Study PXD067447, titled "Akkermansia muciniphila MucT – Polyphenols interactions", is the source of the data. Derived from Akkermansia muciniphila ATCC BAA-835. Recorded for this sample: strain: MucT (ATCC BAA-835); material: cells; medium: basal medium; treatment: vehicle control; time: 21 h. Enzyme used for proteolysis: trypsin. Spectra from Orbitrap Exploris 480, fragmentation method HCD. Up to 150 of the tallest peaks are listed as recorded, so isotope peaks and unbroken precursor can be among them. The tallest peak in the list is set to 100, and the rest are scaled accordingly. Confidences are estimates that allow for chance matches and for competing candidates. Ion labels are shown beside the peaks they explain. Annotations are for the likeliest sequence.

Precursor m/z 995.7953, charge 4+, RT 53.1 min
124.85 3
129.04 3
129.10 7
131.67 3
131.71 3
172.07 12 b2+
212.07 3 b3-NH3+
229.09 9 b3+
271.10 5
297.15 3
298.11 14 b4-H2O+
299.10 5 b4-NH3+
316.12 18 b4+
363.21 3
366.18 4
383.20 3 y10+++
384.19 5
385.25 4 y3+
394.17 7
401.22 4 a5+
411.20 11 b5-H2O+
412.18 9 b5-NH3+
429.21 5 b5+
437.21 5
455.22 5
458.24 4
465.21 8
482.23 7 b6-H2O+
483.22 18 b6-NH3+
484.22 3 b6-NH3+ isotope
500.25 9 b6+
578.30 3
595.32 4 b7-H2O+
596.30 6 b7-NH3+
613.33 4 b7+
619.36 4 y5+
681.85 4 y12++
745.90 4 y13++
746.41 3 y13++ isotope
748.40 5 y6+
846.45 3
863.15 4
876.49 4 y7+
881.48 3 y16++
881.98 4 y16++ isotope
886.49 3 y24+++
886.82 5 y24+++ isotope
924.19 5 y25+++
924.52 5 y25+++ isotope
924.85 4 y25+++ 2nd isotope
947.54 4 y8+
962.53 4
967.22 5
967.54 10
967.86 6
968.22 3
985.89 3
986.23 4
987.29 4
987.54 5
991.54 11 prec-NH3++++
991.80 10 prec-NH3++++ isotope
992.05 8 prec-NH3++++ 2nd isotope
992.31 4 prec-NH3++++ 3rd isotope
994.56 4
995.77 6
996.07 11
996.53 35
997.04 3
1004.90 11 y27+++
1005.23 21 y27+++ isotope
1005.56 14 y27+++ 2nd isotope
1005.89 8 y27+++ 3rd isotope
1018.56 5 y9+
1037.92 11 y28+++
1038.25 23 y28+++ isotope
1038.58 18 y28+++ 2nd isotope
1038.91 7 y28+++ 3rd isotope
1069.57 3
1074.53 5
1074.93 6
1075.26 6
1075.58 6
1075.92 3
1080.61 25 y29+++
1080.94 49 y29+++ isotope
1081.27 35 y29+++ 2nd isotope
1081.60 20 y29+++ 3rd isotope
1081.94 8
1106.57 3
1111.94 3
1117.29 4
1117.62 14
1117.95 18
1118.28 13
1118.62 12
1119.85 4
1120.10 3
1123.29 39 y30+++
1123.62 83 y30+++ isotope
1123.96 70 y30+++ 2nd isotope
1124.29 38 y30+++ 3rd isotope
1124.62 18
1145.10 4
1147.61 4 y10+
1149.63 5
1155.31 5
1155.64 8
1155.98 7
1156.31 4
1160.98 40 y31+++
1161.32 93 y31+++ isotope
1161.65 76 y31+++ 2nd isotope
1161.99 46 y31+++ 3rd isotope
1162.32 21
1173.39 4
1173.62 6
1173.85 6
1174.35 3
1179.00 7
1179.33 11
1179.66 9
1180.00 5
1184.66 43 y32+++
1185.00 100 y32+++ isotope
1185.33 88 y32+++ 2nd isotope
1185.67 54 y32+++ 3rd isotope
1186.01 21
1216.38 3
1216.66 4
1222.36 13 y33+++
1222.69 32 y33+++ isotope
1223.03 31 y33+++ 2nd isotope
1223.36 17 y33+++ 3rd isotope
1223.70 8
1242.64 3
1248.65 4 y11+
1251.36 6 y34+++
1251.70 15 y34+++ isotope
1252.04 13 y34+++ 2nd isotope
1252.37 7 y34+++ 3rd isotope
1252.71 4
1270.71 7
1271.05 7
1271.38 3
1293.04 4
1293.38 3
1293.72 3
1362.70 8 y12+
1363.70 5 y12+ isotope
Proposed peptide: NGGSLALQQVLELAVLRDDLIASLKNTEAAKEAYPLR
Conf.: very likely, 90%
Calculated monoisotopic mass: 3979.1742 Da | Explained intensity: 74%